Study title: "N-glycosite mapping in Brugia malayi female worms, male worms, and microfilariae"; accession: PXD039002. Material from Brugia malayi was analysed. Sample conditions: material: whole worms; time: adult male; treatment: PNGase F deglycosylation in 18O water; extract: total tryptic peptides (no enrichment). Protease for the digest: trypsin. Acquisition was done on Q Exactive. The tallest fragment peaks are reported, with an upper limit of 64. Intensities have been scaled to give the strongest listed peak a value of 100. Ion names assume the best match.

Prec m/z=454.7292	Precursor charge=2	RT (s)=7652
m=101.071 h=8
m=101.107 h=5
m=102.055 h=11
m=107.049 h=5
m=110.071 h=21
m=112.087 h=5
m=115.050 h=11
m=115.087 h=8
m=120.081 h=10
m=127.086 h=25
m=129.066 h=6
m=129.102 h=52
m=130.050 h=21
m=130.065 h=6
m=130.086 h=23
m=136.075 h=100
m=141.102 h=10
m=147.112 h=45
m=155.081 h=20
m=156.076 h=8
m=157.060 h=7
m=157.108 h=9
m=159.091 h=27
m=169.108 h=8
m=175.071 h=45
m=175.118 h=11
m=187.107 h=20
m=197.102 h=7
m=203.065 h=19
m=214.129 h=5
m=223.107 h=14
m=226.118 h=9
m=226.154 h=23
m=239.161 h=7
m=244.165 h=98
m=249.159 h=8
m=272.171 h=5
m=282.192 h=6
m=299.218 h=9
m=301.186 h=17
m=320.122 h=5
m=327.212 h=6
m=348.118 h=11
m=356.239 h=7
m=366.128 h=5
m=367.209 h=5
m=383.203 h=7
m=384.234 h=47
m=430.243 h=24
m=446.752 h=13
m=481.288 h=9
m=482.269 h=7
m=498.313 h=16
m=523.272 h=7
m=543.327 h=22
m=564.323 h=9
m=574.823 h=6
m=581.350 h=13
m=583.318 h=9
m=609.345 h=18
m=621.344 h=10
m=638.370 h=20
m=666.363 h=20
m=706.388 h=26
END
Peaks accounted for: 101.107 = Imm-K | 129.102 = y1-H2O+ | 130.086 = y1-NH3+ | 136.075 = Imm-Y | 147.112 = y1+ | 159.091 = Imm-W | 175.071 = a2+ | 203.065 = b2+ | 226.154 = y2-H2O+ | 244.165 = y2+ | 348.118 = b3-H2O+ | 366.128 = b3+ | 430.243 = y3+ | 543.327 = y4+ | 706.388 = y5+
Peptide call: DSYLWPK
Estimated probability: 99%
PTMs: none | Calculated monoisotopic mass: 907.4440 Da | Error: -0.1 ppm | Explained intensity: 49% | Bond coverage: 5 of 6 | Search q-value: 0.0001 | Species: Brugia malayi | Observed mass: 907.444 Da
Apparently also in the isolation window: RGIGPQGPK, charge 2, m/z 455.27; its peaks: 214.129 = b2+ | 301.186 = y3+ | 327.212 = b3+ | 384.234 = b4+ | 481.288 = b5+ | 583.318 = y6+ | 609.345 = b6+ | 666.363 = b7+